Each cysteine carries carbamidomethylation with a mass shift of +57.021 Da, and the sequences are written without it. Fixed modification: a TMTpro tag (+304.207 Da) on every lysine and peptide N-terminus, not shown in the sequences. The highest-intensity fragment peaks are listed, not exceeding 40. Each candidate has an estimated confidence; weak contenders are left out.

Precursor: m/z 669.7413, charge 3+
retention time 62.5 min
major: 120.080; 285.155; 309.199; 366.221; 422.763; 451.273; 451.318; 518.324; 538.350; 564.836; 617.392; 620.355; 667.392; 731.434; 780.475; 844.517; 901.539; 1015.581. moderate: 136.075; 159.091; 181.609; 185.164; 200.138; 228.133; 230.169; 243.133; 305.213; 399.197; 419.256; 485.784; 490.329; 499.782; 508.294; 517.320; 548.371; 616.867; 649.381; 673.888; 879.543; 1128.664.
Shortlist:
* NVVNLGNLVIESK (99%)
Mods: only the fixed ones
Calculated mass: 2006.2021 Da
Precursor error: -0.0 ppm
Matched intensity: 65%
Protein match: E3 ubiquitin-protein ligase TRIM33 (TRIM33, Q9UPN9)
Order not fixed by the main ion series: none
Peak labels: y1 = 451.318 | y2 = 538.350 | y3 = 667.392 | y4 = 780.475 | y5 = 879.543 | b1 = 419.256 | b2 = 518.324 | b3 = 617.392 | b4 = 731.434 | b5 = 844.517 | b6 = 901.539 | b7 = 1015.581 | b8 = 1128.664 | y3-H2O = 649.381 | a2 = 490.329 | internal-NL-CO = 200.138 | internal-NL = 228.133 | internal-IE = 243.133 | internal-NLG = 285.155 | internal-NLGN = 399.197 | tag ion = 305.213

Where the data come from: The sample was sourced from Homo sapiens. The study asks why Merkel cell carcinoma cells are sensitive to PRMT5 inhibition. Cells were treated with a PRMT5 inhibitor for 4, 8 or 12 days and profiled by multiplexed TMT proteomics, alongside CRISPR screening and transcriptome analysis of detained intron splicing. Experimental condition: material: Merkel cell carcinoma cells. Digestion was done with trypsin. Instrument used: Orbitrap Eclipse. Fragmentation used: HCD.